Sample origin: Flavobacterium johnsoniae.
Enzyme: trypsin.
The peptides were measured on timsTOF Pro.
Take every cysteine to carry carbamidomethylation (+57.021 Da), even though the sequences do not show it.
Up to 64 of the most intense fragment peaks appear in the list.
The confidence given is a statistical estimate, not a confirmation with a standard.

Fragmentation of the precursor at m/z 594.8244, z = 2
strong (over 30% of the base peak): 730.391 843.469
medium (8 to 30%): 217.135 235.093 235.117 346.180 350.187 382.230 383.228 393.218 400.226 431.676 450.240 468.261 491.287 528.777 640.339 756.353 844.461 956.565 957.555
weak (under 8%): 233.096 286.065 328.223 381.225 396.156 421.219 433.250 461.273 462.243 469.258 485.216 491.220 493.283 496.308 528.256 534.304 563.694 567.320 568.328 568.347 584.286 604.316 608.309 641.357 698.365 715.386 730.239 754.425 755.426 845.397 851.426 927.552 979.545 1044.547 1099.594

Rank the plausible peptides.
  TMILYVSPHK: 0.99

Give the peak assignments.
| m/z | ion |
|---|---|
| 730.39 | y6+ |
| 843.47 | y7+ |
| 956.57 | y8+ |
| 468.26 | y4+ |
| 450.24 | y4-H2O+ |
| 346.18 | b3+ |
| 233.10 | b2+ |
| 604.32 | b5-H2O+ |
| 381.23 | y3+ |
| 421.22 | int VSPH |
| 567.32 | y5+ |

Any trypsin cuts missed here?
No, none.

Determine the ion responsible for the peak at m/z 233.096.
The m/z 233.096 peak is b2+, meaning the first 2 residues (TM), charge 1+.

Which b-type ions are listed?
b2 and b3.

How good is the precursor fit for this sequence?
The error is -2.5 ppm relative to the theoretical m/z of 594.8259.